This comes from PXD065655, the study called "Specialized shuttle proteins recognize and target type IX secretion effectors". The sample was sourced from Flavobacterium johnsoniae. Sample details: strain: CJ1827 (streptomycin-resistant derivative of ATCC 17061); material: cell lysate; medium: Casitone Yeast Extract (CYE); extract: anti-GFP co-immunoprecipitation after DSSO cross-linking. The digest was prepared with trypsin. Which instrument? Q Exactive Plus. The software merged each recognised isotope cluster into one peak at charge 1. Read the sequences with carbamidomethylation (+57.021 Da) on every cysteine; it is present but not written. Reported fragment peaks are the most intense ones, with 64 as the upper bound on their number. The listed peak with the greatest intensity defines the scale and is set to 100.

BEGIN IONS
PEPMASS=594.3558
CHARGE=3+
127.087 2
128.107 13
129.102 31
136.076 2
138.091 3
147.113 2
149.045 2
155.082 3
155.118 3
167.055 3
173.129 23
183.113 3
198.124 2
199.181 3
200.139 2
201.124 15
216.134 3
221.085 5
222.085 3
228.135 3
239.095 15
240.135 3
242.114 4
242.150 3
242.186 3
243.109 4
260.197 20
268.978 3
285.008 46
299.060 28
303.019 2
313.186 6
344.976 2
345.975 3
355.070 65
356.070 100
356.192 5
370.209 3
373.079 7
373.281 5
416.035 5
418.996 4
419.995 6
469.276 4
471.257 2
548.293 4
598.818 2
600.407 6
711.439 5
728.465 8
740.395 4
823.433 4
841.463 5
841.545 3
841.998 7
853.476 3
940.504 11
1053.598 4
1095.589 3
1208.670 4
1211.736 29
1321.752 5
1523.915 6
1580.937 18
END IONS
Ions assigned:
| m/z | ion |
|---|---|
| 260.197 | y2 +KL |
| 373.281 | y3 +I |
| 600.407 | y5 +NI |
| 728.465 | y6 +Q |
| 841.545 | y7 +I |
| 1211.736 | y11 |
| 1523.915 | y14 +PSK |
| 1580.937 | y15 +G |
| 201.124 | b2 +VT |
| 940.504 | b10 |
| 1053.598 | b11 +I |
| 242.186 | y2-H2O |
| 711.439 | y6-NH3 |
| 183.113 | b2-H2O |
| 240.135 | b3-H2O |
| 823.433 | b9-H2O |
| 173.129 | a2 |
| 242.114 | int. GPS |
| 313.186 | int. PSK |
| 356.192 | int. IQN |
| 370.209 | int. GPSK |
| 469.276 | int. IQNI |
Putative peptide: VTGPSKPSSVIQNIIKL - near certain, 99%
Molecular formula: C80H141N21O24
Intensity explained: 31%
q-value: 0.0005
From protein: SprC (sprC, A1E5U3)
Organism: Flavobacterium johnsoniae
Observed mass: 1780.046 Da
Peptide ends: one end was not made by the enzyme
Order not shown by the fragments: V1-T2, P4-K6, P7-V10, N13-I14, K16-L17